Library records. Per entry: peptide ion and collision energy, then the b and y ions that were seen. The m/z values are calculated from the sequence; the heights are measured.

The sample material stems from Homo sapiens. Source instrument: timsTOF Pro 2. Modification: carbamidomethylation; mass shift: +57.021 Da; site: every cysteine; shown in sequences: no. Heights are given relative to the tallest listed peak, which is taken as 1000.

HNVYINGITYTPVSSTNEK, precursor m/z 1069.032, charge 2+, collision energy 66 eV
moz=252.109; RelativeIntensity=622; ann=b2
moz=351.178; RelativeIntensity=1000; ann=b3
moz=491.246; RelativeIntensity=780; ann=y4
moz=514.241; RelativeIntensity=256; ann=b4
moz=627.325; RelativeIntensity=720; ann=b5
moz=665.310; RelativeIntensity=281; ann=y6
moz=861.431; RelativeIntensity=927; ann=y8
moz=911.473; RelativeIntensity=463; ann=b8
moz=962.479; RelativeIntensity=732; ann=y9
moz=1125.542; RelativeIntensity=915; ann=y10
moz=1226.590; RelativeIntensity=732; ann=y11
moz=1396.695; RelativeIntensity=878; ann=y13
moz=1510.738; RelativeIntensity=622; ann=y14
moz=1623.822; RelativeIntensity=829; ann=y15

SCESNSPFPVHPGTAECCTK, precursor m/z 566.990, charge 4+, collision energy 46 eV
moz=248.160; RelativeIntensity=963; ann=y2
moz=408.191; RelativeIntensity=1000; ann=y3
moz=568.222; RelativeIntensity=679; ann=y4
moz=578.188; RelativeIntensity=469; ann=b5
moz=697.264; RelativeIntensity=815; ann=y5
moz=768.302; RelativeIntensity=247; ann=y6
moz=869.349; RelativeIntensity=383; ann=y7
moz=926.371; RelativeIntensity=766; ann=y8
moz=1006.393; RelativeIntensity=654; ann=b9
moz=1023.423; RelativeIntensity=802; ann=y9

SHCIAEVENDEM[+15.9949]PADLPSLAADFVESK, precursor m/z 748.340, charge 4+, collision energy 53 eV
moz=363.187; RelativeIntensity=722; ann=y3
moz=385.129; RelativeIntensity=583; ann=b3
moz=498.213; RelativeIntensity=669; ann=b4
moz=569.250; RelativeIntensity=843; ann=b5
moz=582.301; RelativeIntensity=574; ann=y11 2+
moz=609.324; RelativeIntensity=530; ann=y5
moz=698.293; RelativeIntensity=530; ann=b6
moz=724.351; RelativeIntensity=270; ann=y6
moz=780.401; RelativeIntensity=487; ann=y15 2+
moz=795.388; RelativeIntensity=1000; ann=y7
moz=797.361; RelativeIntensity=426; ann=b7
moz=866.425; RelativeIntensity=443; ann=y8
moz=914.380; RelativeIntensity=122; ann=b16 2+
moz=918.440; RelativeIntensity=304; ann=y17 2+
moz=926.404; RelativeIntensity=513; ann=b8
moz=979.509; RelativeIntensity=348; ann=y9
moz=1040.447; RelativeIntensity=522; ann=b9
moz=1066.542; RelativeIntensity=426; ann=y10
moz=1163.594; RelativeIntensity=374; ann=y11
moz=1284.516; RelativeIntensity=669; ann=b11
moz=1422.621; RelativeIntensity=774; ann=b26 2+
moz=1431.552; RelativeIntensity=322; ann=b12

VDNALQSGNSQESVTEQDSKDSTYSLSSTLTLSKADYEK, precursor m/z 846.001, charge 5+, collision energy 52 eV
moz=329.146; RelativeIntensity=553; ann=b3
moz=400.183; RelativeIntensity=318; ann=b4
moz=439.219; RelativeIntensity=636; ann=y3
moz=513.267; RelativeIntensity=455; ann=b5
moz=554.246; RelativeIntensity=523; ann=y4
moz=584.316; RelativeIntensity=856; ann=y10 2+
moz=625.283; RelativeIntensity=348; ann=y5
moz=641.325; RelativeIntensity=182; ann=b6
moz=728.357; RelativeIntensity=1000; ann=b7
moz=753.378; RelativeIntensity=538; ann=y6
moz=785.379; RelativeIntensity=424; ann=b8
moz=840.410; RelativeIntensity=508; ann=y7
moz=899.422; RelativeIntensity=492; ann=b9
moz=953.494; RelativeIntensity=659; ann=y8
moz=986.454; RelativeIntensity=265; ann=b10
moz=1054.542; RelativeIntensity=720; ann=y9
moz=1059.483; RelativeIntensity=159; ann=b20 2+
moz=1114.512; RelativeIntensity=553; ann=b11
moz=1160.512; RelativeIntensity=553; ann=b22 2+
moz=1162.579; RelativeIntensity=394; ann=y21 2+
moz=1167.626; RelativeIntensity=379; ann=y10
moz=1220.092; RelativeIntensity=735; ann=y22 2+
moz=1243.555; RelativeIntensity=341; ann=b12
moz=1284.122; RelativeIntensity=606; ann=y23 2+
moz=1355.705; RelativeIntensity=576; ann=y12
moz=1399.167; RelativeIntensity=386; ann=y25 2+
moz=1442.737; RelativeIntensity=409; ann=y13
moz=1555.821; RelativeIntensity=492; ann=y14
moz=1556.738; RelativeIntensity=553; ann=y28 2+
moz=1642.853; RelativeIntensity=99; ann=y15

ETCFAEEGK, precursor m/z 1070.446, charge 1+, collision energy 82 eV
moz=231.098; RelativeIntensity=391; ann=b2
moz=333.177; RelativeIntensity=1000; ann=y3
moz=391.128; RelativeIntensity=464; ann=b3
moz=462.219; RelativeIntensity=576; ann=y4
moz=533.257; RelativeIntensity=331; ann=y5
moz=538.197; RelativeIntensity=424; ann=b4
moz=609.234; RelativeIntensity=305; ann=b5
moz=680.325; RelativeIntensity=265; ann=y6
moz=738.276; RelativeIntensity=344; ann=b6
moz=840.356; RelativeIntensity=457; ann=y7
moz=941.403; RelativeIntensity=252; ann=y8

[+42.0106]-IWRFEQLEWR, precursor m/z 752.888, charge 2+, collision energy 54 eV
moz=342.181; RelativeIntensity=496; ann=b2
moz=361.198; RelativeIntensity=1000; ann=y2
moz=490.241; RelativeIntensity=949; ann=y3
moz=498.282; RelativeIntensity=846; ann=b3
moz=603.325; RelativeIntensity=521; ann=y4
moz=645.351; RelativeIntensity=573; ann=b4

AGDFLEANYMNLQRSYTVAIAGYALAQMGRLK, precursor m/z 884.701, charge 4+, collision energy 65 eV
moz=244.093; RelativeIntensity=616; ann=b3
moz=391.161; RelativeIntensity=344; ann=b4
moz=473.319; RelativeIntensity=308; ann=y4
moz=494.292; RelativeIntensity=460; ann=y9 2+
moz=504.245; RelativeIntensity=369; ann=b5
moz=604.334; RelativeIntensity=232; ann=y11 2+
moz=604.360; RelativeIntensity=455; ann=y5
moz=732.419; RelativeIntensity=429; ann=y6
moz=803.456; RelativeIntensity=1000; ann=y7
moz=818.368; RelativeIntensity=333; ann=b8
moz=913.503; RelativeIntensity=298; ann=y17 2+
moz=916.540; RelativeIntensity=354; ann=y8
moz=981.431; RelativeIntensity=293; ann=b9
moz=987.577; RelativeIntensity=182; ann=y9
moz=1129.549; RelativeIntensity=187; ann=b20 2+
moz=1150.640; RelativeIntensity=389; ann=y10
moz=1155.641; RelativeIntensity=197; ann=y21 2+
moz=1193.578; RelativeIntensity=258; ann=b22 2+
moz=1207.662; RelativeIntensity=247; ann=y11
moz=1212.663; RelativeIntensity=288; ann=y22 2+
moz=1278.699; RelativeIntensity=414; ann=y12
moz=1310.629; RelativeIntensity=182; ann=b24 2+
moz=1391.783; RelativeIntensity=146; ann=y13
moz=1462.820; RelativeIntensity=116; ann=y14
moz=1561.888; RelativeIntensity=263; ann=y15
moz=1974.901; RelativeIntensity=116; ann=b17

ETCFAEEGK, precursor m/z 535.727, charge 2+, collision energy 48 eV
moz=231.098; RelativeIntensity=344; ann=b2
moz=333.177; RelativeIntensity=648; ann=y3
moz=462.219; RelativeIntensity=1000; ann=y4
moz=533.257; RelativeIntensity=885; ann=y5
moz=609.234; RelativeIntensity=243; ann=b5
moz=680.325; RelativeIntensity=669; ann=y6
moz=840.356; RelativeIntensity=521; ann=y7

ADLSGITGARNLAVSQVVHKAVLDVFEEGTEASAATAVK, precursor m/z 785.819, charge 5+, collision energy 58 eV
moz=246.181; RelativeIntensity=796; ann=y2
moz=317.218; RelativeIntensity=315; ann=y3
moz=418.266; RelativeIntensity=843; ann=y4
moz=444.209; RelativeIntensity=472; ann=b5
moz=489.303; RelativeIntensity=111; ann=y5
moz=560.340; RelativeIntensity=611; ann=y6
moz=647.372; RelativeIntensity=722; ann=y7
moz=658.341; RelativeIntensity=611; ann=b7
moz=715.362; RelativeIntensity=213; ann=b8
moz=718.409; RelativeIntensity=1000; ann=y8
moz=786.399; RelativeIntensity=407; ann=b9
moz=847.452; RelativeIntensity=602; ann=y9
moz=942.500; RelativeIntensity=657; ann=b10
moz=945.513; RelativeIntensity=537; ann=b19 2+
moz=948.500; RelativeIntensity=231; ann=y10
moz=1005.521; RelativeIntensity=731; ann=y11
moz=1056.543; RelativeIntensity=352; ann=b11
moz=1094.614; RelativeIntensity=704; ann=b22 2+
moz=1136.595; RelativeIntensity=417; ann=y22 2+
moz=1151.156; RelativeIntensity=667; ann=b23 2+
moz=1169.627; RelativeIntensity=185; ann=b12
moz=1208.669; RelativeIntensity=593; ann=b24 2+
moz=1240.664; RelativeIntensity=629; ann=b13
moz=1339.733; RelativeIntensity=83; ann=b14
moz=1426.765; RelativeIntensity=83; ann=b15
moz=1570.341; RelativeIntensity=83; ann=y30 2+
moz=1653.892; RelativeIntensity=528; ann=b17
moz=1769.947; RelativeIntensity=83; ann=y35 2+
moz=1890.019; RelativeIntensity=194; ann=b19

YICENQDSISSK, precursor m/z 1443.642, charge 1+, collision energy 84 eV
moz=437.185; RelativeIntensity=653; ann=b3
moz=521.293; RelativeIntensity=669; ann=y5
moz=566.228; RelativeIntensity=782; ann=b4
moz=636.320; RelativeIntensity=516; ann=y6
moz=680.271; RelativeIntensity=177; ann=b5
moz=764.378; RelativeIntensity=363; ann=y7
moz=808.329; RelativeIntensity=726; ann=b6
moz=878.421; RelativeIntensity=427; ann=y8
moz=923.356; RelativeIntensity=847; ann=b7
moz=1007.464; RelativeIntensity=669; ann=y9
moz=1010.388; RelativeIntensity=541; ann=b8
moz=1123.472; RelativeIntensity=395; ann=b9
moz=1167.495; RelativeIntensity=1000; ann=y10
moz=1210.505; RelativeIntensity=436; ann=b10
moz=1280.579; RelativeIntensity=476; ann=y11
moz=1297.536; RelativeIntensity=476; ann=b11

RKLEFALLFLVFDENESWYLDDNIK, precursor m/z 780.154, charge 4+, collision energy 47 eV
moz=489.267; RelativeIntensity=966; ann=y4
moz=604.294; RelativeIntensity=966; ann=y5
moz=717.378; RelativeIntensity=225; ann=y6
moz=745.436; RelativeIntensity=1000; ann=b6
moz=858.520; RelativeIntensity=371; ann=b7
moz=880.441; RelativeIntensity=686; ann=y7
moz=971.604; RelativeIntensity=326; ann=b8
moz=1396.638; RelativeIntensity=461; ann=y11